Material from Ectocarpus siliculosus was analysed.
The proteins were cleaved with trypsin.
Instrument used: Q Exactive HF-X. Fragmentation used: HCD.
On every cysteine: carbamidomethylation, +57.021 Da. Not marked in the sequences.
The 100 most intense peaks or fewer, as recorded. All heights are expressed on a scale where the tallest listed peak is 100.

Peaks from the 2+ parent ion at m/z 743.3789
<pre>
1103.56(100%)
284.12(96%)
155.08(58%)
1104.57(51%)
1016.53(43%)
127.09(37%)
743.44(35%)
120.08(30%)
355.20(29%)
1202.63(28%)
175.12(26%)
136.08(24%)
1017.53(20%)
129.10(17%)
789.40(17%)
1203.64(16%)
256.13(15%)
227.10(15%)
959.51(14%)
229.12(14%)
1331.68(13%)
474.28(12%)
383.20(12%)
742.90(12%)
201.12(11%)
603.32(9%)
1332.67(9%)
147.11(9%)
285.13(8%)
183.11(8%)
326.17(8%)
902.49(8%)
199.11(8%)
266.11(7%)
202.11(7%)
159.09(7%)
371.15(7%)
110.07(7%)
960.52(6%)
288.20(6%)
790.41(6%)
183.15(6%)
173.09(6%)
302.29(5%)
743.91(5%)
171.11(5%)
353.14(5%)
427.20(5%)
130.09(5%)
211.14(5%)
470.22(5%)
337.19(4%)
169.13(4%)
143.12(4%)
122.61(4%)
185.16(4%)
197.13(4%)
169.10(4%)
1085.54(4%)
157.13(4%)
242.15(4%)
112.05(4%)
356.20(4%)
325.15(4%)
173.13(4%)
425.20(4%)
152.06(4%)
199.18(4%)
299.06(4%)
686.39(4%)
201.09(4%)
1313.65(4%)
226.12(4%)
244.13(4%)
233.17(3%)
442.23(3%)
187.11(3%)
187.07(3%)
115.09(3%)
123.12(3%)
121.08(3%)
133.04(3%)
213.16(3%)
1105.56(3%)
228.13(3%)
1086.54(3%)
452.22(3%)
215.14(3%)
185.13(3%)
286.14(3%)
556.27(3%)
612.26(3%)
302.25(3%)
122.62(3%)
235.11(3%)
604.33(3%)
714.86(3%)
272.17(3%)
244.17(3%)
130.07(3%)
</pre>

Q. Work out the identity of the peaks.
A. 175.12 = y1, 288.20 = y2, 474.28 = y3, 603.32 = y4, 789.40 = y5, 902.49 = y6, 959.51 = y7, 1016.53 = y8, 1103.56 = y9, 1202.63 = y10, 1331.68 = y11, 714.86 = y12++, 155.08 = b2, 284.12 = b3, 383.20 = b4, 470.22 = b5, 266.11 = b3-H2O, 452.22 = b5-H2O, 127.09 = a2, 256.13 = a3, 355.20 = a4, 442.23 = a5, 143.12 = internal GL-CO, 169.10 = internal VS-H2O, 171.11 = internal GL, 187.11 = internal VS, 199.11 = internal PE-CO, 201.12 = internal EV-CO, 226.12 = internal VSG-H2O, 227.10 = internal PE, 228.13 = internal GGL, 229.12 = internal EV, 244.13 = internal VSG, 326.17 = internal PEV, 159.09 = imm W, 285.13 = b3 iso1, 356.20 = a4 iso1, 604.33 = y4 iso1, 790.41 = y5 iso1, 960.52 = y7 iso1, 1017.53 = y8 iso1, 1104.57 = y9 iso1, 1105.56 = y9 iso2, 1203.64 = y10 iso1, 1332.67 = y11 iso1

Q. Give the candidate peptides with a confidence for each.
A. GPEVSGGLWEWLR [near certain]

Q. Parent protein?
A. Uncharacterized protein (Esi_0071_0036, D7G625), residues 756 to 768.

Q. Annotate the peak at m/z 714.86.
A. For m/z 714.86, the assignment is y12++: the last 12 residues (PEVSGGLWEWLR), charge 2+.